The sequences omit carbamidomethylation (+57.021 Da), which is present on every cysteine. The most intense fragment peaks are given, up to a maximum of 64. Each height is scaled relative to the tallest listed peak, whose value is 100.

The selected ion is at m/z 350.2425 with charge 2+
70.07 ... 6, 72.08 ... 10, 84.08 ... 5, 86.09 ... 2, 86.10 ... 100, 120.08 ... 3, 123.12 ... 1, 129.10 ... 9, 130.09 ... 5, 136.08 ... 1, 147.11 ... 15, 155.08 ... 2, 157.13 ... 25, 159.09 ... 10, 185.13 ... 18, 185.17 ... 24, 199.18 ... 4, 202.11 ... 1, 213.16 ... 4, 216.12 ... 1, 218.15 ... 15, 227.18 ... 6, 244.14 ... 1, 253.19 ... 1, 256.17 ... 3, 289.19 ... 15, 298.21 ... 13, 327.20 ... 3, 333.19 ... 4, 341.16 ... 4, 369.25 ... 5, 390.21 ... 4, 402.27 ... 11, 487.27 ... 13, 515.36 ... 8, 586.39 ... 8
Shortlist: {"LAILAAK": "99%"}
Elemental formula: C33H62N8O8; Precursor mass error: +2.0 ppm; Intensity explained: 73%; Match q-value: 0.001; From protein: 3-hydroxyisobutyrate dehydrogenase (SMACR_04681, A0A8S8ZUH6); Precursor neutral mass: 698.470 Da; Order taken from the database: none
Assignments: 86.10 (Imm-L/I), 157.13 (a2), 185.13 (b2), 289.19 (y3), 147.11 (y1), 218.15 (y2), 298.21 (b3), 402.27 (y4), 129.10 (y1-H2O), 515.36 (y5), 586.39 (y6), 227.18 (int(IL)), 84.08 (Imm-K-NH3), 130.09 (y1-NH3), 369.25 (int(AILA)), 199.18 (int(IL-CO)), 256.17 (int(LAA))

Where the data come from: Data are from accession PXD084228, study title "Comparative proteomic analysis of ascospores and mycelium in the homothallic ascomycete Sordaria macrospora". Species sampled: Sordaria macrospora. Conditions of this sample: genotype: wild type; medium: SWG medium. enzyme=trypsin. Mass spectrometer: Q Exactive HF. Fragmentation method: HCD.